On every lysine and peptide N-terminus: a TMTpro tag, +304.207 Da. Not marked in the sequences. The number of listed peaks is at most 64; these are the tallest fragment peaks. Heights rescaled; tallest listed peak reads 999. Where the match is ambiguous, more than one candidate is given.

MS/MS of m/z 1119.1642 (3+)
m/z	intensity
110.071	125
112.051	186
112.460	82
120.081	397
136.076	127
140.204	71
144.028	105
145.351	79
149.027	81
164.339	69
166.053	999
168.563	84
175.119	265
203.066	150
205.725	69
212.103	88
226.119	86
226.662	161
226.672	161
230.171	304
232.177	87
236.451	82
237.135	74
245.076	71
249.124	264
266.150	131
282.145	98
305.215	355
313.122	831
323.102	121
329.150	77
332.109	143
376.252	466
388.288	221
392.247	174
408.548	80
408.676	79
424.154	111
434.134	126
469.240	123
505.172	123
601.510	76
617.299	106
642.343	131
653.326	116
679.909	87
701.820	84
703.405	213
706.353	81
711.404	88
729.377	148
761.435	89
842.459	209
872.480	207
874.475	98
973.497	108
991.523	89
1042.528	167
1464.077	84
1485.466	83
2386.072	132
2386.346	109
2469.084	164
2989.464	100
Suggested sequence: SYSSLMKVENM(+15.99)SSNQDGNDSDEFM(+15.99)
Estimated confidence: highly likely, 90%
Modifications: oxidation on M11 and oxidation on M24
Molecular formula: C125[13C]14H217N31[15N]4O54S3
Error: -3.4 ppm
Matched intensity: 43%
Backbone bonds with an ion: 10 of 23
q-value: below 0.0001
Observed mass: 3354.471 Da
Assigned peaks:
120.081,imm(F)
136.076,imm(Y)
166.053,y1
249.124,y2-CH4SO
305.215,cleaved tag
313.122,y2
332.109,int(SDE)
392.247,b1
424.154,y3-H2O
642.343,b3
703.405,b7^2+
729.377,b4
842.459,b5
874.475,b10^2+
973.497,b6
991.523,b12^2+

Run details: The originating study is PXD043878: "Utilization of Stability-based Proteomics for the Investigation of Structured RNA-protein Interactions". This one is from Homo sapiens. Sample conditions: strain: LNCaP; material: nuclear lysate. Proteins were digested with trypsin. Fragment spectra were generated by HCD and measured on Orbitrap Exploris 480.